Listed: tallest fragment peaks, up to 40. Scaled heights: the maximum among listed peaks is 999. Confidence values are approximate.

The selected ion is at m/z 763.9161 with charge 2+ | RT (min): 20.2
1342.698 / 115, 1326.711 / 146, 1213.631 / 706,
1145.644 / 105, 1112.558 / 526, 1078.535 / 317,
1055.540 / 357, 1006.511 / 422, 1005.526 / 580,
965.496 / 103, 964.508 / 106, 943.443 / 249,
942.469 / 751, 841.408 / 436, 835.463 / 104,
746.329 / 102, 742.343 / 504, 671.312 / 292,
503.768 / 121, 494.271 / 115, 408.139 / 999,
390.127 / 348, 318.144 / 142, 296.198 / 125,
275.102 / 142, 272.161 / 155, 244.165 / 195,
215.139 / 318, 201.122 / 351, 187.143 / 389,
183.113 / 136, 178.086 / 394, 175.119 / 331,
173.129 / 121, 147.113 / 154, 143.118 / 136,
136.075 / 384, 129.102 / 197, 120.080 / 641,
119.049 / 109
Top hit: VTLTGLTVAE(+57.02)YFR, 0.70; or other, 0.30
Marked peaks: y1 175.119, y4 671.312, y5 742.343, y6 841.408, y7 942.469, y8 1055.540, y9 1112.558, y10 1213.631, y11 1326.711, b2 201.122, b2-H2O 183.113, b3-H2O 296.198, a2 173.129, TL-CO internal 187.143, TL internal 215.139, LTG internal 272.161, Imm-F 120.080, Imm-Y 136.075

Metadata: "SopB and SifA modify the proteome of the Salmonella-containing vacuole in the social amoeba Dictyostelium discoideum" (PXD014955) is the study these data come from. Organisms in this study: Dictyostelium discoideum and Salmonella enterica subsp. enterica serovar Typhimurium str. 14028S. Recorded for this sample: fraction: gel slice 4. Protein digestion was performed with trypsin. The instrument in this experiment was Q Exactive; ions were fragmented by HCD.